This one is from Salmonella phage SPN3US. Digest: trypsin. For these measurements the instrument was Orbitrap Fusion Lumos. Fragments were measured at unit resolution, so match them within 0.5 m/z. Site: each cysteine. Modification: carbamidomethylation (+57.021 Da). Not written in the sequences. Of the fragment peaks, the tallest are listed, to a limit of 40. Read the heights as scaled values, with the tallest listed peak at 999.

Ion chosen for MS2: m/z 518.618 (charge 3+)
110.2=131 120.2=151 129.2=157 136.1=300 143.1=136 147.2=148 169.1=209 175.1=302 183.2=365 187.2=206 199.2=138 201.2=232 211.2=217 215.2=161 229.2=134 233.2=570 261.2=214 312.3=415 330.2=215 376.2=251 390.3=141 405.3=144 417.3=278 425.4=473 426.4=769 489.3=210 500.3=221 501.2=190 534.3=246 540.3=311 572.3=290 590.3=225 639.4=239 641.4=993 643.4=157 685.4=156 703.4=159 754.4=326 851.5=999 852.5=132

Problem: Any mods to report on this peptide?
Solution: Yes. On the peptide: oxidation on M1.

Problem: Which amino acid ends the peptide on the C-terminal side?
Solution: Arginine (R)

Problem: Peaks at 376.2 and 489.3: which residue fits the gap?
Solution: A difference of 113.1 is observed; it matches leucine or isoleucine (L/I), residue mass 113.1.

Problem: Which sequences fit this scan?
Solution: M(+15.99)IDITLPLTDIHR (very high)

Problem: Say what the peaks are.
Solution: [(175.1, "y1"), (312.3, "y2"), (425.4, "y3"), (540.3, "y4"), (641.4, "y5"), (754.4, "y6"), (851.5, "y7"), (426.4, "y7^2"), (261.2, "b2"), (376.2, "b3"), (489.3, "b4"), (703.4, "b6"), (417.3, "y7-H2O^2"), (572.3, "b5-H2O"), (233.2, "a2"), (590.3, "b5 or y10^2"), (110.2, "imm H"), (852.5, "y7+i")]